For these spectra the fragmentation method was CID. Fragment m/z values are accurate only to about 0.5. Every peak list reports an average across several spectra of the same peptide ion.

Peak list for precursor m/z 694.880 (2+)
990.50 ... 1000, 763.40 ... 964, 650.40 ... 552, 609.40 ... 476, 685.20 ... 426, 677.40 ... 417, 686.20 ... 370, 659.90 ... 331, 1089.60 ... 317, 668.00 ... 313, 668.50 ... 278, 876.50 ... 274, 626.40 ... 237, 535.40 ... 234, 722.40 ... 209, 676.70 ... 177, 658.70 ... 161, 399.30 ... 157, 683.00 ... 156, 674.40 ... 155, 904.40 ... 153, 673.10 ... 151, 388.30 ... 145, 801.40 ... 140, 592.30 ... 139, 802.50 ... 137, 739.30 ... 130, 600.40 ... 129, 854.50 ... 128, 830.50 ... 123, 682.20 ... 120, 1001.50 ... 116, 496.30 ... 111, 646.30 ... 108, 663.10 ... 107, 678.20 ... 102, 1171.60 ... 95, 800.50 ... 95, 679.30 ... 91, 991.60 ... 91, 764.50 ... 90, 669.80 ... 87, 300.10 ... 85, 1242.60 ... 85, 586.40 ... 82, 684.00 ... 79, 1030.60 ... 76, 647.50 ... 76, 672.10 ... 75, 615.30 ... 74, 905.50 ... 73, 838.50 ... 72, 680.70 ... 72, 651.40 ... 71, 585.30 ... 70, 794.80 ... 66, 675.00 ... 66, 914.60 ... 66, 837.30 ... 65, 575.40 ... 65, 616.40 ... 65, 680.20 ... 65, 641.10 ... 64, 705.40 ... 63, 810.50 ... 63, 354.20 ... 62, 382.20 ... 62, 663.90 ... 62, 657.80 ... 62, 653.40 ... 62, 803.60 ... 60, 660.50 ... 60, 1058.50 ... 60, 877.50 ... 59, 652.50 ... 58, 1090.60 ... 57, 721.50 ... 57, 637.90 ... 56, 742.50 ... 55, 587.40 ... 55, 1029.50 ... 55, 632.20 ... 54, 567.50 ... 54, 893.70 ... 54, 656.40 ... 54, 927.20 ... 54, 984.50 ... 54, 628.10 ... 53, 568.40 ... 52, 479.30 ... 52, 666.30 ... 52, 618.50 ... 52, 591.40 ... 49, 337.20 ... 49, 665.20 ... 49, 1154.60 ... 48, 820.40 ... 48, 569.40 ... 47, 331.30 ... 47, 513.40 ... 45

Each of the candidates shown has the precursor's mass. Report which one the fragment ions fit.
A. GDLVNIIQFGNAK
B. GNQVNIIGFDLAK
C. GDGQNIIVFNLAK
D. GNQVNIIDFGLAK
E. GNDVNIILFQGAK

Option D: GNQVNIIDFGLAK. b and y ions matched: 4 for A, 17 for B, 7 for C, 21 for D and 6 for E.

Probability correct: 0.99
Fragment assignments: 331.30 y3, 388.30 y4, 535.40 y5, 650.40 y6, 763.40 y7, 876.50 y8, 990.50 y9, 1089.60 y10, 609.40 y11^2, 300.10 b3, 399.30 b4, 513.40 b5, 626.40 b6, 739.30 b7, 854.50 b8, 1001.50 b9, 1058.50 b10, 1171.60 b11, 1242.60 b12, 496.30 b5-17, 721.50 b7-18, 722.40 b7-17, 984.50 b9-17, 1154.60 b11-17, 651.40 y6 iso1, 764.50 y7 iso1, 877.50 y8 iso1, 991.60 y9 iso1, 1090.60 y10 iso1